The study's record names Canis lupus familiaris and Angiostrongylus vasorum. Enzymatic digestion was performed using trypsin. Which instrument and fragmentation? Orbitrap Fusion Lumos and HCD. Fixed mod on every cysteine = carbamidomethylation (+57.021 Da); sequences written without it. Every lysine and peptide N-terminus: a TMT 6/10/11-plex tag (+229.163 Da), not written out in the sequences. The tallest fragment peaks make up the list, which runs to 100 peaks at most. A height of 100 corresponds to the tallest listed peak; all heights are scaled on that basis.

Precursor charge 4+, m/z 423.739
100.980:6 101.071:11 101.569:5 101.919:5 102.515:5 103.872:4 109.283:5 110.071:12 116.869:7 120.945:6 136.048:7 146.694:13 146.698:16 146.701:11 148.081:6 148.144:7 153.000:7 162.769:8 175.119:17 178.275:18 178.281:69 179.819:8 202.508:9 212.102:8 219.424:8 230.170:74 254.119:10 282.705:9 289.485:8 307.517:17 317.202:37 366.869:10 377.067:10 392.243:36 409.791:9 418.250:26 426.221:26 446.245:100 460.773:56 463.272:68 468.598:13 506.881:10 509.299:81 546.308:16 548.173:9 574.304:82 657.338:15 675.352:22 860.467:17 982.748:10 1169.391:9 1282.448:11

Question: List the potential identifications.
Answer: SEQTPHKHNR
P(correct): 99%

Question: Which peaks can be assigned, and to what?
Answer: 101.071 (immonium Q), 110.071 (immonium H), 175.119 (y1), 230.170 (intact tag), 307.517 (y5+++), 317.202 (b1), 392.243 (y4++), 418.250 (a2), 426.221 (y3), 446.245 (b2), 460.773 (y5++), 468.598 (b8+++), 509.299 (y6++), 546.308 (a3), 574.304 (b3), 657.338 (b4-H2O), 675.352 (b4)

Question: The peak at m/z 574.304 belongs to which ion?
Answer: The peak at m/z 574.304 is assigned to b3, which represents the first 3 residues (SEQ), charge 1+.